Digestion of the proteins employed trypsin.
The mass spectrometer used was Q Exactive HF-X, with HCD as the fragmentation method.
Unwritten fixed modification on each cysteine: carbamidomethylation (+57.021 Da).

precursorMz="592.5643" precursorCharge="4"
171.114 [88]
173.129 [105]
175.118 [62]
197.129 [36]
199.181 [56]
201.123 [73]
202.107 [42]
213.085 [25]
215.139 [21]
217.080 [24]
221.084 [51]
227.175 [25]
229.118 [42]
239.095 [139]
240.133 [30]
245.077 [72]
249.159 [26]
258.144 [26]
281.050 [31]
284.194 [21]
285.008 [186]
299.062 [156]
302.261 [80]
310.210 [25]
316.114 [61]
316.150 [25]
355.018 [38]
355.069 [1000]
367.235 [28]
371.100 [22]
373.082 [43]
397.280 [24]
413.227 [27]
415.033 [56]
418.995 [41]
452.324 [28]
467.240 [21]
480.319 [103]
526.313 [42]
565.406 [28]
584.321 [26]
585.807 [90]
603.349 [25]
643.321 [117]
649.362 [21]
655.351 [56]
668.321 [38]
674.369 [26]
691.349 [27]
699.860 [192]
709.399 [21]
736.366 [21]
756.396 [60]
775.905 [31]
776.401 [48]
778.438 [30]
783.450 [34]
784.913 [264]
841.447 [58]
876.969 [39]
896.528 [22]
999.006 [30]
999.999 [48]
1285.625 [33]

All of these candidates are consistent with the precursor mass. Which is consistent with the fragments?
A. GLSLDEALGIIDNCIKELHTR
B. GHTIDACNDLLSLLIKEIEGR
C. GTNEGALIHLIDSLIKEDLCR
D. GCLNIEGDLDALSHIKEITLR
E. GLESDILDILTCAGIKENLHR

A; GLSLDEALGIIDNCIKELHTR. The counts of b and y ions that match are 17 for A, 1 for B, 3 for C, 1 for D and 3 for E.

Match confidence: 99%
Peaks accounted for: 784.913: y13^2+ | 699.860: y11^2+ | 643.321: y10^2+ | 585.807: y9^2+ | 171.114: b2 | 175.118: y1 | 316.114: int. DEA | 756.396: y12^2+ | 841.447: y14^2+ | 655.351: y5 | 776.401: y13-NH3^2+ | 526.313: y4 | 876.969: y15^2+ | 668.321: b7-H2O | 783.450: y6 | 1285.625: y10 | 775.905: y13-H2O^2+ | 999.006: y17^2+ | 240.133: b3-H2O | 413.227: y3 | 691.349: y11-NH3^2+ | 258.144: b3 | 316.150: int. SLD | 397.280: int. LGII | 896.528: y7 | 284.194: int. LGI